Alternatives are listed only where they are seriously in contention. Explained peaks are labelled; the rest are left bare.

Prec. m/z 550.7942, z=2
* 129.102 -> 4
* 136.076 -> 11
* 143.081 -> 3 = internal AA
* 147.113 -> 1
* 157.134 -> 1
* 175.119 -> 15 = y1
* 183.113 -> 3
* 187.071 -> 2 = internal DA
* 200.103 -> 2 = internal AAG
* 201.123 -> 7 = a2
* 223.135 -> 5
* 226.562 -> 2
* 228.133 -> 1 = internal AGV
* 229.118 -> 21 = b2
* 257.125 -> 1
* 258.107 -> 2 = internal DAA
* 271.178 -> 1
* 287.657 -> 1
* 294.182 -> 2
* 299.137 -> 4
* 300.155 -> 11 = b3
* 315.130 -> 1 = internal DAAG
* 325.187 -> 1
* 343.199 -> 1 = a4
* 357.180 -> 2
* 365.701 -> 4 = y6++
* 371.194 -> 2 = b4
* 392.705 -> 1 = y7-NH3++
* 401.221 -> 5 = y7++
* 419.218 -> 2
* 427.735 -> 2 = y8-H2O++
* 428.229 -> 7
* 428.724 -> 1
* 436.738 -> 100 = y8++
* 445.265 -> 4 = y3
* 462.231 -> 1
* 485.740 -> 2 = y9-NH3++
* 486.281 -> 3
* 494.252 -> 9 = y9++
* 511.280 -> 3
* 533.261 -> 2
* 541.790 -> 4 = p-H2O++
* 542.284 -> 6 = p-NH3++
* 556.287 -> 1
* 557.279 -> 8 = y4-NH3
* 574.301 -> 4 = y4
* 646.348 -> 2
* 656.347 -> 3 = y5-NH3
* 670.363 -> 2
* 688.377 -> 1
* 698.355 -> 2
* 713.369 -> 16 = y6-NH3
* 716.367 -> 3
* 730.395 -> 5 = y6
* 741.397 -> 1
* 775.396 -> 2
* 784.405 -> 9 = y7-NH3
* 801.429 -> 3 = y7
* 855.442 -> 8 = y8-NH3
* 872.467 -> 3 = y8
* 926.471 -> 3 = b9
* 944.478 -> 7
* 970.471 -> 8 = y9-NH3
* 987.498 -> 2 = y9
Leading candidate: LDAAGVENRR
Conf.: secure
Monoisotopic mass: 1099.5734 Da
Mass error: +0.4 ppm
Matched intensity: 77%
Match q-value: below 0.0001
Precursor neutral mass: 1099.574 Da
Order not shown by the fragments: G5-V6, N8-R9

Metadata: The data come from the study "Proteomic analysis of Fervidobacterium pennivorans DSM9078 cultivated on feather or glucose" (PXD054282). Source organism: Fervidobacterium pennivorans DSM 9078. Experimental condition: strain: DSM 9078; genome: CP003260. The protease here was trypsin. Instrument = Orbitrap Exploris 480.